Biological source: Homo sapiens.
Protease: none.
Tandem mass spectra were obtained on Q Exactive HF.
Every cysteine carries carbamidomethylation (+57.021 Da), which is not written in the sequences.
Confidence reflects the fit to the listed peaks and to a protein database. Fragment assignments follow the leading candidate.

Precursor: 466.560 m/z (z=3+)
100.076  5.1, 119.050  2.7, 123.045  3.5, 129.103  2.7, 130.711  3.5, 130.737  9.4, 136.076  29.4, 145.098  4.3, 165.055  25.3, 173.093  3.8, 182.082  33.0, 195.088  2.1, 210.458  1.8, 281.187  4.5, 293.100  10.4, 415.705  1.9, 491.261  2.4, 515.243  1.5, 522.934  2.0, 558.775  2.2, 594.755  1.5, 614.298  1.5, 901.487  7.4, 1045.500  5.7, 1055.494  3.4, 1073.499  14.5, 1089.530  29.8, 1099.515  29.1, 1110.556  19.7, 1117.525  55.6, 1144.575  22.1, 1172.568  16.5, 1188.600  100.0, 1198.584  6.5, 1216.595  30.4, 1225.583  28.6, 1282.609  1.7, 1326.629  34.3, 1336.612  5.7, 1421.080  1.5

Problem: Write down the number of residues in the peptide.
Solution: 12 residues long.

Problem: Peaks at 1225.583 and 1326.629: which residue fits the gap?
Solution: The gap amounts to 101.046; the matching residue is threonine (T) at residue mass 101.048.

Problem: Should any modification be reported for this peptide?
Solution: No, none.

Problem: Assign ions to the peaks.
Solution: 136.076 Imm-Y | 145.098 a2 | 173.093 b2 | 182.082 y1 | 491.261 y8(2+) | 1089.530 a10 | 1099.515 b10-H2O | 1110.556 y9 | 1117.525 b10 | 1188.600 a11 | 1198.584 b11-H2O | 1216.595 b11 | 1225.583 y10 | 1326.629 y11

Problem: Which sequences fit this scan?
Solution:
* ATDEGRRETTVY - very high, 99%

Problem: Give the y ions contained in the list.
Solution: y1, y8, y9, y10 and y11.

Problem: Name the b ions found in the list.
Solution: b2, b10 and b11.